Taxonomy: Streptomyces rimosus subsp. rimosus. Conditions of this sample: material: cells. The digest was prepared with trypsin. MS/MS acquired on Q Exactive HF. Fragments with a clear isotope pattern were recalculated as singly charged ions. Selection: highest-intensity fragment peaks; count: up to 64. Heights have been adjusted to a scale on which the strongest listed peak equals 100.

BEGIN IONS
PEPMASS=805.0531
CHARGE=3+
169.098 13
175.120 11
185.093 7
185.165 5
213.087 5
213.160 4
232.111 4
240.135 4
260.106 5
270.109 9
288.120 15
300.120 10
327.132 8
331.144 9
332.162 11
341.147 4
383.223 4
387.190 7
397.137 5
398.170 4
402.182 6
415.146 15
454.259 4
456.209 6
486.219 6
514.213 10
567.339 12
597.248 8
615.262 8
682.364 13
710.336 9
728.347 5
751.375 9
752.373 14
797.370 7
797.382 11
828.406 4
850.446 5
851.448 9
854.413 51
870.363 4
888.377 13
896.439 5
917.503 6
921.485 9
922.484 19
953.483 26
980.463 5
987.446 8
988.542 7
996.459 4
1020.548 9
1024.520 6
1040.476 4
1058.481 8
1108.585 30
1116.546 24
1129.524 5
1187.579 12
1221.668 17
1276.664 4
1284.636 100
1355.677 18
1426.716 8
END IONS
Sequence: DPSDVTIC[Carbamidomethyl]VAAPAYVGDDLAHAR
Estimated confidence: 0.95
Chemical formula: C103H161N29O36S
Cleavages seen: 17 of 22
Observed mass: 2412.137 Da
Stretches of unproven order: D1-P2, G16-D17, L19-A22
Fragment annotation: 169.098 [AP internal]; 175.120 [y1]; 185.093 [a2]; 213.087 [b2]; 232.111 [C[Carbamidomethyl]V-28 internal]; 240.135 [AAP internal]; 260.106 [C[Carbamidomethyl]V internal]; 300.120 [b3]; 331.144 [C[Carbamidomethyl]VA internal]; 332.162 [PAY internal]; 397.137 [b4-18]; 402.182 [C[Carbamidomethyl]VAA internal]; 415.146 [b4]; 486.219 [a5]; 514.213 [b5]; 567.339 [y5]; 597.248 [b6-18]; 615.262 [b6]; 682.364 [y6]; 710.336 [b7-18]; 728.347 [b7]; 854.413 [y8]; 870.363 [b8-18]; 888.377 [b8]; 953.483 [y9]; 987.446 [b9]; 1040.476 [b10-18]; 1058.481 [b10]; 1116.546 [y10]; 1129.524 [b11]; 1187.579 [y11]; 1284.636 [y12]; 1355.677 [y13]; 1426.716 [y14]